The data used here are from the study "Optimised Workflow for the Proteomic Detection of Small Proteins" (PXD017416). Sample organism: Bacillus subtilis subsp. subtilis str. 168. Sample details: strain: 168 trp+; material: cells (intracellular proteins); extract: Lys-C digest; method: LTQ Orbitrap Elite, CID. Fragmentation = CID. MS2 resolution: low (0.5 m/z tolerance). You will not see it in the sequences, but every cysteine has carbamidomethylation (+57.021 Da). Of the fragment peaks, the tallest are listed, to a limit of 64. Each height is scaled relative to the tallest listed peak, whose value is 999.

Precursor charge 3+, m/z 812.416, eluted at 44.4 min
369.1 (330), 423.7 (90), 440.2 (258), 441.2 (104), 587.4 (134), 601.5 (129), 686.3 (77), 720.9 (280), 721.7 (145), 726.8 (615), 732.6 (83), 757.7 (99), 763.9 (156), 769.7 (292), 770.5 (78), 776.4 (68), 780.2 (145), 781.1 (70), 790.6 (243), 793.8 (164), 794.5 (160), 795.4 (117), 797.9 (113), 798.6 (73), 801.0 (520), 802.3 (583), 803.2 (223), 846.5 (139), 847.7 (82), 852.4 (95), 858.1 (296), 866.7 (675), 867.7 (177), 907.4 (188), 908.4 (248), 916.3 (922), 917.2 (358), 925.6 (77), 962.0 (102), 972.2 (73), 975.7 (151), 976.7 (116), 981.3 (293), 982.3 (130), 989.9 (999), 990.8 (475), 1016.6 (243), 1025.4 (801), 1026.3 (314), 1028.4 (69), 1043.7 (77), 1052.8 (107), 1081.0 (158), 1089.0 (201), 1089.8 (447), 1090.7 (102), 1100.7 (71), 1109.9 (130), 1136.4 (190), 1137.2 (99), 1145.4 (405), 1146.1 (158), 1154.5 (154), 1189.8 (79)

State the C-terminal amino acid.
That is lysine (K).

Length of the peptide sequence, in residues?
Residues: 21.

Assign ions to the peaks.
[(601.5, "y5"), (732.6, "y6"), (846.5, "y7"), (975.7, "y8"), (1189.8, "y10"), (802.3, "y14^2+"), (866.7, "y15^2+"), (916.3, "y16^2+"), (989.9, "y17^2+"), (1025.4, "y18^2+"), (1089.0, "y19^2+"), (726.8, "y19^3+"), (769.7, "y20^3+"), (852.4, "b15^2+"), (1052.8, "b18^2+"), (1109.9, "b19^2+"), (369.1, "b3-18"), (440.2, "b4-18"), (1028.4, "b9-18"), (1043.7, "b18-18^2+"), (1100.7, "b19-18^2+"), (1145.4, "b20^2+ or b10"), (441.2, "b4-18 13C"), (847.7, "y7 13C"), (976.7, "y8 13C")]

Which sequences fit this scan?
EEQAFVEGRVTTLENMIRNAK (prob. 99%)

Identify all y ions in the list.
y5, y6, y7, y8, y10, y14, y15, y16, y17, y18, y19 and y20.

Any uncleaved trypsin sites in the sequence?
n = 2; after R9 and R18.

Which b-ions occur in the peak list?
b15, b18 and b19.